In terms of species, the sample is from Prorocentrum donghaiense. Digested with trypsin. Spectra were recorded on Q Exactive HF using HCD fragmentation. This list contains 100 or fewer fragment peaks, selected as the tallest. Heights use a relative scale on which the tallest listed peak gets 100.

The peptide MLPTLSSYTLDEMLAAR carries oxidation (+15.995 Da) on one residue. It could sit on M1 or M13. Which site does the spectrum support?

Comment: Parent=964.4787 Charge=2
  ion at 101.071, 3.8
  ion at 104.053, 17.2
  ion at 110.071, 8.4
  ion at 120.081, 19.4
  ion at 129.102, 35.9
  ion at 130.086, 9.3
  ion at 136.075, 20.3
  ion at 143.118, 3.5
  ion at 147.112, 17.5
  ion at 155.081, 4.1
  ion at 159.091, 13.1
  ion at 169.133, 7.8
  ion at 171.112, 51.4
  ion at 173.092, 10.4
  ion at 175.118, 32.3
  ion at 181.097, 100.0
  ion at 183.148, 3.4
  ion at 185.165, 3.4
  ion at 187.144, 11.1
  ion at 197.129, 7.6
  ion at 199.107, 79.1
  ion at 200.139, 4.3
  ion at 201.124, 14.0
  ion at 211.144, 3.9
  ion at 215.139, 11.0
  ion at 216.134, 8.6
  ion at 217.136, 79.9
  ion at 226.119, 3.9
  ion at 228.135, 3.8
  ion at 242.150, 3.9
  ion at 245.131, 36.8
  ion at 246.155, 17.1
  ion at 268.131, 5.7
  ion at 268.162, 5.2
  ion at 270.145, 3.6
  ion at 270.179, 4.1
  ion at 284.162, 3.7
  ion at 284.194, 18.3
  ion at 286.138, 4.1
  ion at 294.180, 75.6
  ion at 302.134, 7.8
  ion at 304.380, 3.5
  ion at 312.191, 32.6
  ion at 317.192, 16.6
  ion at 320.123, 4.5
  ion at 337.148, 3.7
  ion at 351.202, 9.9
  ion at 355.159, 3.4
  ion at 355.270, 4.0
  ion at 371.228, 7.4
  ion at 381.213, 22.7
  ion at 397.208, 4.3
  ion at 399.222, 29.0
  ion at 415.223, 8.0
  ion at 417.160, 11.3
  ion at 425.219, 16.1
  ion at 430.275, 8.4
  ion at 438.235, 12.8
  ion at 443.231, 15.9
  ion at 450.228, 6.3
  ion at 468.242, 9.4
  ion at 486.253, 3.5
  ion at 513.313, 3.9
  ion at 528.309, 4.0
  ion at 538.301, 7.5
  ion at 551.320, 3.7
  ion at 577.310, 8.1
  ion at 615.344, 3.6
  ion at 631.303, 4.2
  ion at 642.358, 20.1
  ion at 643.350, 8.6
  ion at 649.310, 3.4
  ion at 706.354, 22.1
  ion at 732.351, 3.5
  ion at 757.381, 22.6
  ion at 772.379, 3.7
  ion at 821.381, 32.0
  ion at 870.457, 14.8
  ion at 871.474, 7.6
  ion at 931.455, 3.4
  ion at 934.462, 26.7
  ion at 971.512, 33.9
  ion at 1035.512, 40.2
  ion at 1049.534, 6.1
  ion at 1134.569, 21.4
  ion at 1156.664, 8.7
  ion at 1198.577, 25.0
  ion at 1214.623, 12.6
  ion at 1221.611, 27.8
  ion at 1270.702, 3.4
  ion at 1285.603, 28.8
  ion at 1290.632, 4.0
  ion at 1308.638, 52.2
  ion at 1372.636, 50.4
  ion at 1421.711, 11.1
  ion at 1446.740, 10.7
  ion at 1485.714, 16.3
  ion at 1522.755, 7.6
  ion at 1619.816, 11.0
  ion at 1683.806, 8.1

Site: M13. Peptide: MLPTLSSYTLDEM[Oxidation]LAAR. Take b2 at 245.131, y9 at 1035.512 and y12 at 1372.636: this evidence fits M13 and not M1.

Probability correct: 0.99
Marked peaks: 175.118 = y1 +R | 246.155 = y2 +A | 317.192 = y3 +A | 430.275 = y4 +L | 577.310 = y5 +M[Oxidation] | 706.354 = y6 +E | 821.381 = y7 +D | 934.462 = y8 +L | 1035.512 = y9 +T | 1198.577 = y10 +Y | 1285.603 = y11 +S | 1372.636 = y12 +S | 1485.714 = y13 +L | 1683.806 = y15 +PT | 245.131 = b2 +ML | 443.231 = b4 +PT | 643.350 = b6 +LS | 513.313 = y5-64 | 642.358 = y6-64 | 757.381 = y7-64 | 971.512 = y9-64 | 1134.569 = y10-64 | 1221.611 = y11-64 | 1308.638 = y12-64 | 1619.816 = y15-64 | 425.219 = b4-18 | 538.301 = b5-18 | 217.136 = a2 | 294.180 = int LPT-18 | 312.191 = int LPT | 399.222 = int PTLS | 486.253 = int PTLSS | 104.053 = imm. M | 136.075 = imm. Y